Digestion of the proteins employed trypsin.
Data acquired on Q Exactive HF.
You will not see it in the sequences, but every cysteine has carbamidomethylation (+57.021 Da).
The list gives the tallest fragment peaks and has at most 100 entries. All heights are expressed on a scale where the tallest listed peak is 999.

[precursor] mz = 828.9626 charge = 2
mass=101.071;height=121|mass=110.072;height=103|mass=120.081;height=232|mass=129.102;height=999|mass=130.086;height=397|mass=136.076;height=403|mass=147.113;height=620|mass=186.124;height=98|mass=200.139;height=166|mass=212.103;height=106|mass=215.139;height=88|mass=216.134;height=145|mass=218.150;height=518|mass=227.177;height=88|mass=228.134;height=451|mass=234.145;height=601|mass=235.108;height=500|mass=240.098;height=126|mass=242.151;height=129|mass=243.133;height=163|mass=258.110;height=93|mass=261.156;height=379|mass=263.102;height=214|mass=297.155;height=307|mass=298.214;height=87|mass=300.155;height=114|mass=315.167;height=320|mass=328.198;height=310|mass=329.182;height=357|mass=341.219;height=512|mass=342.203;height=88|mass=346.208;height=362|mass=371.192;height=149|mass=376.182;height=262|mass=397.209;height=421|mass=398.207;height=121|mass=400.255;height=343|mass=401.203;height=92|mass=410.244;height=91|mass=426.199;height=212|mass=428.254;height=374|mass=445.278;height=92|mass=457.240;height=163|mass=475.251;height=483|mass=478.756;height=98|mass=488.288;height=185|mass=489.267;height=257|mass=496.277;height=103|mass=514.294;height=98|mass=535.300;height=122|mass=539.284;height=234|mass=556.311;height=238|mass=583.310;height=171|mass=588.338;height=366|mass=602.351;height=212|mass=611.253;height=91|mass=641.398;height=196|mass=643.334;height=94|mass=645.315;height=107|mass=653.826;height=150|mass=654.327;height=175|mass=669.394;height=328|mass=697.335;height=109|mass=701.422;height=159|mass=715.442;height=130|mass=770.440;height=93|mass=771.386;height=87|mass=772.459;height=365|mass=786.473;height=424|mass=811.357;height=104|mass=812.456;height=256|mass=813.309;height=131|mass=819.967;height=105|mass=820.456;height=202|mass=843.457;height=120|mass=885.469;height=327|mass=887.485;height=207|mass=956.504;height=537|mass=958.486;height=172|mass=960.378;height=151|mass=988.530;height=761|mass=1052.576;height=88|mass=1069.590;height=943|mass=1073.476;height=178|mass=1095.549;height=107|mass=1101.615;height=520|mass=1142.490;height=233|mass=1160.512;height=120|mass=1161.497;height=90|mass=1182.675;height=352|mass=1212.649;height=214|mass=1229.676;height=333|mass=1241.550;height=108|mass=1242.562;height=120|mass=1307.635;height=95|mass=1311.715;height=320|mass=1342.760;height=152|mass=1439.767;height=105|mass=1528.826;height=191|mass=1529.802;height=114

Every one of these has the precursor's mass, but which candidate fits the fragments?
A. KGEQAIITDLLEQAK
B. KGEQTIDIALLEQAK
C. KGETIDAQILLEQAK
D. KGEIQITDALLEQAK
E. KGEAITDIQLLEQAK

D = KGEIQITDALLEQAK. Ion types: b and y; matched: 17 for A, 19 for B, 17 for C, 27 for D and 17 for E.

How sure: 0.99
Peaks accounted for: y1 = 147.113; y2 = 218.150; y3 = 346.208; y4 = 475.251; y5 = 588.338; y6 = 701.422; y7 = 772.459; y8 = 887.485; y9 = 988.530; y10 = 1101.615; y11 = 1229.676; y12 = 1342.760; y14 = 1528.826; b2 = 186.124; b3 = 315.167; b4 = 428.254; b5 = 556.311; b6 = 669.394; b7 = 770.440; b8 = 885.469; b9 = 956.504; b9++ = 478.756; b10 = 1069.590; b10++ = 535.300; b11 = 1182.675; b12 = 1311.715; b13 = 1439.767; y1-H2O = 129.102; y1-NH3 = 130.086; y2-H2O = 200.139; y3-H2O = 328.198; y3-NH3 = 329.182; y4-H2O = 457.240; y11-NH3 = 1212.649; b3-H2O = 297.155; b4-H2O = 410.244; b5-NH3 = 539.284; a4 = 400.255; a6 = 641.398; parent-NH3++ = 820.456; int. IT = 215.139; int. LL = 227.177; int. EQ-H2O = 240.098; int. IQ = 242.151; int. EI = 243.133; int. EQ = 258.110; int. ALL = 298.214; int. GEI = 300.155; int. EIQ = 371.192; int. ITDA = 401.203; imm(Q) = 101.071